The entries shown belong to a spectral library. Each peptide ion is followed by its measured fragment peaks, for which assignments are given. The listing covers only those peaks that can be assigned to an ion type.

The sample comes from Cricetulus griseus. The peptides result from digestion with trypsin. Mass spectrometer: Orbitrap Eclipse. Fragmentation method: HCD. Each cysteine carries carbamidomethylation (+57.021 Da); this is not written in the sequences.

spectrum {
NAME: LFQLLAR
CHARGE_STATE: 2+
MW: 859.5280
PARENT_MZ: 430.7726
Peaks
(101.071,11) Q immonium
(112.087,1) R-NH3 immonium
(120.081,48) F immonium
(157.134,1) int LA-CO
(158.093,2) y1-NH3
(175.119,15) y1
(185.129,2) int LA
(199.181,2) int LL-CO
(214.155,2) int QL-CO
(227.176,2) int LL
(229.130,4) y2-NH3
(233.165,59) a2
(242.150,3) int QL
(246.156,11) y2
(261.160,12) b2
(276.135,9) int FQ
(342.214,3) y3-NH3
(355.234,2) int QLL
(359.241,20) y3
(365.717,3) y6-NH3++
(374.230,2) y6++
(389.219,6) b3
(455.298,1) y4-NH3
(472.325,49) y4
(583.358,17) y5-NH3
(600.383,100) y5
(730.425,2) y6-NH3
(747.451,31) y6
}
Probability: 99%

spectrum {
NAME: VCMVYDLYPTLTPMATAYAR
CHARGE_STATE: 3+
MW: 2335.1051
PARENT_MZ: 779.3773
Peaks
(171.113,5) int PT-CO
(175.119,8) y1
(181.097,10) int PT-H2O
(199.108,7) int PT
(201.123,10) int DL-CO
(229.118,8) int DL
(260.107,13) b2
(391.148,14) b3
(392.183,5) int YDL
(413.240,9) int PTLT
(440.721,21) y8++
(490.216,6) b4
(491.248,6) y9++
(581.304,7) y5
(637.832,8) y12-H2O++
(646.838,11) y12++
(652.342,12) y6
(768.307,7) b6
(783.384,7) y7
(880.435,100) y8
(981.484,30) y9
(1044.454,13) b8
(1094.567,9) y10
(1195.616,5) y11
(1274.657,12) y12-H2O
(1292.667,26) y12
}
Probability: 99%